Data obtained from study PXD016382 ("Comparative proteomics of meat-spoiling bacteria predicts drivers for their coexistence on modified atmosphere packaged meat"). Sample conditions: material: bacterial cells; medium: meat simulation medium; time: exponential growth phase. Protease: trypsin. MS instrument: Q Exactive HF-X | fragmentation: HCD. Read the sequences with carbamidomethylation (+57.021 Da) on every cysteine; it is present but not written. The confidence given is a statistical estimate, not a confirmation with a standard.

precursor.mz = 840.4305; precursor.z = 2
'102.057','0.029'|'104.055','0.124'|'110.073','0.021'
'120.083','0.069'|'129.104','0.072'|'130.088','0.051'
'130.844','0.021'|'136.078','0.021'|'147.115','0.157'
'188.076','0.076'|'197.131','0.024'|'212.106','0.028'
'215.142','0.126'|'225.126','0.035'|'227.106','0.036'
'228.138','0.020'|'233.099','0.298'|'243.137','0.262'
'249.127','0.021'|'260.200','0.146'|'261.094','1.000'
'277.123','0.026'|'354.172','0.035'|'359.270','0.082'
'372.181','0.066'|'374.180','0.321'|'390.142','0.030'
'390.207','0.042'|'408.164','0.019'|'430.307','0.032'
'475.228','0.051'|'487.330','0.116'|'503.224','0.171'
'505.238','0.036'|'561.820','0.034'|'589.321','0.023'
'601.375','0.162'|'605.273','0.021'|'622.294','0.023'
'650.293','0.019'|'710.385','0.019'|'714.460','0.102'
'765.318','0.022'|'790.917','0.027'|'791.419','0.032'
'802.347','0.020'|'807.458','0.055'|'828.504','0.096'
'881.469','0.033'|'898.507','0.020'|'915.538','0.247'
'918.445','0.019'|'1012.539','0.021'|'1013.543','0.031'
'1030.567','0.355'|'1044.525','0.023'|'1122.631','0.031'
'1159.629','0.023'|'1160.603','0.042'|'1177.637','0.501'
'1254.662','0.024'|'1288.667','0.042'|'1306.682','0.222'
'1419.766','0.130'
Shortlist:
1. MELEFDSNLNGAVIK [99%]
PTMs: none; Elemental formula: C73H118N18O25S; Monoisotopic mass: 1678.8236 Da; Mass error: +13.6 ppm; Source protein: Cell division protein FtsZ (ftsZ, A0AAW9K2R4); Residues: 1-15; Organism: Carnobacterium maltaromaticum; Precursor neutral mass: 1678.846 Da
Labelled peaks: b2 = 261.094 | y11 = 1177.637 | y10 = 1030.567 | b3 = 374.180 | a2 = 233.099 | internal-EL = 243.137 | y9 = 915.538 | y12 = 1306.682 | b4 = 503.224 | y6 = 601.375 | y1 = 147.115 | y2 = 260.200 | y13 = 1419.766 | internal-EL-CO = 215.142 | imm M = 104.055 | y5 = 487.330 | y7 = 714.460 | y8 = 828.504 | y3 = 359.270 | y1-H2O = 129.104 | imm F = 120.083 | internal-ELE = 372.181 | a4 = 475.228 | y1-NH3 = 130.088 | y11-NH3 = 1160.603 | y12-H2O = 1288.667 | internal-LEF = 390.207 | internal-LEFD = 505.238 | internal-EL-H2O = 225.126 | internal-ELE-H2O = 354.172 | y4 = 430.307 | y10-NH3 = 1013.543 | imm E = 102.057 | internal-EF = 277.123 | y11^2 = 589.321 | y11-H2O = 1159.629 | b6 = 765.318 | internal-EF-CO = 249.127 | internal-NL = 228.138 | y9-NH3 = 898.507 | b5 = 650.293 | y13^2 = 710.385